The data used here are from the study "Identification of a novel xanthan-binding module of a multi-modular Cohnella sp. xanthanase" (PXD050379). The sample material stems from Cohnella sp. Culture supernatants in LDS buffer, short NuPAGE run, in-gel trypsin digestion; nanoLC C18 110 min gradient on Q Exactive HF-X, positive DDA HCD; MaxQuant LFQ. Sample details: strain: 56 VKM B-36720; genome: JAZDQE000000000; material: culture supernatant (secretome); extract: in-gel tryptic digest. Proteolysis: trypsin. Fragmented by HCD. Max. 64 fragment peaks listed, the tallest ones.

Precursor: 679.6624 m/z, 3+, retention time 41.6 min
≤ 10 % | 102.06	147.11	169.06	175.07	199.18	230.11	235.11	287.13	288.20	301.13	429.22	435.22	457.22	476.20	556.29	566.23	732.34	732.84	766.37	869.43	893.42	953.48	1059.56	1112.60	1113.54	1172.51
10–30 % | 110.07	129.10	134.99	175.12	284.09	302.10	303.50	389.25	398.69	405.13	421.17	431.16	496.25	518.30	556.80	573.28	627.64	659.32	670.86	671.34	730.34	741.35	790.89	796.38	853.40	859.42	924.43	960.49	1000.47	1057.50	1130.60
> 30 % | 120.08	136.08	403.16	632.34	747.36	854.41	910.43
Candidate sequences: {"GVYHVQNAMIQHYYTGR": "99%"}
PTMs: none
Theoretical neutral mass: 2035.9687 Da
Explained intensity: 29%
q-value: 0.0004
Ion assignments:
  110.07 imm(H)
  129.10 a2
  136.08 imm(Y)
  175.12 y1
  398.69 y6++
  429.22 a4
  435.22 b8++
  457.22 b4
  496.25 y4
  556.29 b5
  573.28 y14+++
  627.64 y15+++
  659.32 y5
  732.34 y12-H2O++
  732.84 y12-NH3++
  741.35 y12++
  790.89 y13++
  796.38 y6
  859.42 y14++
  869.43 b8
  924.43 y7
  1000.47 b9
  1113.54 b10